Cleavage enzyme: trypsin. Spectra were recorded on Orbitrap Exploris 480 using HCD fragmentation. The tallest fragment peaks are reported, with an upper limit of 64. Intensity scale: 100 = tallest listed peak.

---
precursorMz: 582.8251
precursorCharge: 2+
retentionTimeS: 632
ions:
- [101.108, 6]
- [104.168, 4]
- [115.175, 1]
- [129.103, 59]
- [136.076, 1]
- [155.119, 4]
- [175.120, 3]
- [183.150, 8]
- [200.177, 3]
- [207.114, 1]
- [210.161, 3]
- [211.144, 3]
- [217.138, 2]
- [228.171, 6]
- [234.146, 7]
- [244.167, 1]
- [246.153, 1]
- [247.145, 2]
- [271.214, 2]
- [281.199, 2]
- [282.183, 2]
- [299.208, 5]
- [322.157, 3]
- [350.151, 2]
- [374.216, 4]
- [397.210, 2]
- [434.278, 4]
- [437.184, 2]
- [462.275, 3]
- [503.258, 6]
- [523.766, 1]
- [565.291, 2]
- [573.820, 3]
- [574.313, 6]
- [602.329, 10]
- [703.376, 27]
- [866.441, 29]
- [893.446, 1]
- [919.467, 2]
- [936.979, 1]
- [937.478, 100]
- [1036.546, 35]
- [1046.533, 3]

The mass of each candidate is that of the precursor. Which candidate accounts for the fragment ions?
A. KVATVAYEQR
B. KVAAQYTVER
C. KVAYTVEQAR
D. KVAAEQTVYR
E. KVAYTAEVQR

C fits best. Compare the matched b and y ions: 6 for A, 6 for B, 11 for C, 6 for D and 9 for E.

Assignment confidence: almost certain, 99%
Annotation: 937.478: y8, 1036.546: y9, 866.441: y7, 703.376: y6, 602.329: y5, 574.313: prec-NH3++, 101.108: a1, 228.171: b2, 503.258: y4, 299.208: b3, 374.216: y3, 434.278: a4, 573.820: prec-H2O++, 211.144: b2-NH3, 200.177: a2, 210.161: b2-H2O, 175.120: y1, 462.275: b4, 919.467: y8-H2O, 271.214: a3, 282.183: b3-NH3, 281.199: b3-H2O, 136.076: immonium Y